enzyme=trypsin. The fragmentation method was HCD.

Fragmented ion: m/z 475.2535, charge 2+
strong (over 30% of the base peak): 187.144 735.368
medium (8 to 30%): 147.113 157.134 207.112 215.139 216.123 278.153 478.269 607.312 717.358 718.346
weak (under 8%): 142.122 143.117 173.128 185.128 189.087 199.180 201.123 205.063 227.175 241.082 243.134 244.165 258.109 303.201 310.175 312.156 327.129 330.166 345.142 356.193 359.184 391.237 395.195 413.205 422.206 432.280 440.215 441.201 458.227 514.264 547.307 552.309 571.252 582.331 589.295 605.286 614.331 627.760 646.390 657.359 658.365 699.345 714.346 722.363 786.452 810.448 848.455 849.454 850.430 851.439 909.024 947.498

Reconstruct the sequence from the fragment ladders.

For precursor m/z 475.2535 and charge 2+: neutral mass 948.492 Da.

Starting from water plus a proton (19.018), the y series reads from the C-terminus:
y1 147.113: +128.095 = K
y2 278.153: +131.040 = M
y3 391.237: +113.084 = L/I
y4 478.269: +87.032 = S
y5 607.312: +129.043 = E
y6 735.368: +128.056 = Q
y7 848.455: +113.087 = L/I
From: last y ion; to: whole peptide (MH+); difference: 101.04 = T

The matched peptide reads TLQESLMK and has a calculated mass of 948.495 Da. Telling L from I takes more than these masses.

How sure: 0.99
Fragment assignments: 147.113: y1 | 173.128: internal SL-CO | 187.144: a2 | 201.123: internal SL | 215.139: b2 | 258.109: internal QE | 278.153: y2 | 312.156: internal ESL-H2O | 327.129: internal QES-H2O | 330.166: internal ESL | 345.142: internal QES | 359.184: y6-H2O(2+) | 391.237: y3 | 458.227: internal LQES | 478.269: y4 | 607.312: y5 | 717.358: y6-H2O | 718.346: y6-NH3 | 735.368: y6 | 848.455: y7